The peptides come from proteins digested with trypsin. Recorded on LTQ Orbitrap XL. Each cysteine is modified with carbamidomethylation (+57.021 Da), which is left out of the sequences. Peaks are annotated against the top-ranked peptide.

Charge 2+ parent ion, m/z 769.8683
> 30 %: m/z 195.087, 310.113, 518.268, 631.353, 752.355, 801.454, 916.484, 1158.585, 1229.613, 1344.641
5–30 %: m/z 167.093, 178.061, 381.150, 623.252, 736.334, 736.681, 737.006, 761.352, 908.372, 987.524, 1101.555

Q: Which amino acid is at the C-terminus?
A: Arginine, written R.

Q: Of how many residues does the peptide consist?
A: Residue count: 16.

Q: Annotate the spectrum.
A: 518.268: y5 | 631.353: y6 | 801.454: y8 | 916.484: y9 | 987.524: y10 | 1101.555: y11 | 1158.585: y12 | 1229.613: y13 | 1344.641: y14 | 195.087: b2 | 310.113: b3 | 381.150: b4 | 623.252: b7 | 908.372: b10 | 167.093: a2 | 761.352: prec-NH3²⁺

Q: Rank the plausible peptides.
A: GHDAGNADGIIGANTR
Reliability: 0.99
Not ruled out: none found

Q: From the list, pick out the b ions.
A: b2, b3, b4, b7 and b10.

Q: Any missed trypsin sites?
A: Missed sites: 0.

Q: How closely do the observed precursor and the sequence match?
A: m/z (calc) = 769.8689; error = -0.8 ppm.